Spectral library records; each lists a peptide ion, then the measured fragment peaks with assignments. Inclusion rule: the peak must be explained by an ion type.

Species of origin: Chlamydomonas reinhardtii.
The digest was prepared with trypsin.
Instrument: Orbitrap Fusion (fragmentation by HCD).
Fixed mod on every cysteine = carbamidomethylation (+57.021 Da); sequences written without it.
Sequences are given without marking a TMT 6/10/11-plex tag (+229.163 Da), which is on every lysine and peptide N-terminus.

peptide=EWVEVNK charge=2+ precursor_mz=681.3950
m/z=230.171, I=100 <cleaved tag>
m/z=331.217, I=28 <a1>
m/z=359.213, I=75 <b1>
m/z=376.276, I=44 <y1>
m/z=490.319, I=38 <y2>
m/z=517.296, I=20 <a2>
m/z=545.292, I=47 <b2>
m/z=589.389, I=42 <y3>
m/z=616.365, I=10 <a3>
m/z=644.359, I=45 <b3>
m/z=672.888, I=31 <prec-NH3(2+)>
m/z=700.413, I=6 <y4-H2O>
m/z=718.431, I=64 <y4>
m/z=773.407, I=62 <b4>
m/z=817.501, I=47 <y5>
m/z=872.470, I=41 <b5>
m/z=1003.580, I=77 <y6>
Confidence: 99%